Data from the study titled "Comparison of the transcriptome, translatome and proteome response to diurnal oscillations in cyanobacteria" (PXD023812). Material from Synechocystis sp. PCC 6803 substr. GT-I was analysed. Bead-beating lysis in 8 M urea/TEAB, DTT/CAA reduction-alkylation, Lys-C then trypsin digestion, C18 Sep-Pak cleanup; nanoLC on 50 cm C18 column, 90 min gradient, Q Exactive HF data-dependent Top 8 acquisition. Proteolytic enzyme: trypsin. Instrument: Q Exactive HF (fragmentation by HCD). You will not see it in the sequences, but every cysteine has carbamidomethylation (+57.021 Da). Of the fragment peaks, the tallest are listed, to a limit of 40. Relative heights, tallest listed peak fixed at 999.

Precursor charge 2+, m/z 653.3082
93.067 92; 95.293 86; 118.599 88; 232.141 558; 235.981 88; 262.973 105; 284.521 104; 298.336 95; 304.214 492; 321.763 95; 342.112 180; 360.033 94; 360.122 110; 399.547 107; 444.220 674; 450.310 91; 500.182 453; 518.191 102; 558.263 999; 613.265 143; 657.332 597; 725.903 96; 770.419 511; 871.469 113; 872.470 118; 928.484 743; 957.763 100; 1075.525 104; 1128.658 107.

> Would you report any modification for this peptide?
The answer is yes: oxidation on M3.

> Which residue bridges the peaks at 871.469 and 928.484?
Gap 57.015: glycine (G), residue mass 57.021.

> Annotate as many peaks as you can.
y2 (232.141) | y4 (444.220) | y5 (558.263) | y6 (657.332) | y7 (770.419) | y8 (871.469) | y9 (928.484) | y10 (1075.525) | b3-H2O (360.122) | b5-H2O (518.191) | y8 iso1 (872.470)

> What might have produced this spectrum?
1. ETM(+15.99)GTLVNPDGR [0.99]

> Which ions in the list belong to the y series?
y2, y4, y5, y6, y7, y8, y9 and y10.

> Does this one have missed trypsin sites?
No missed cleavages.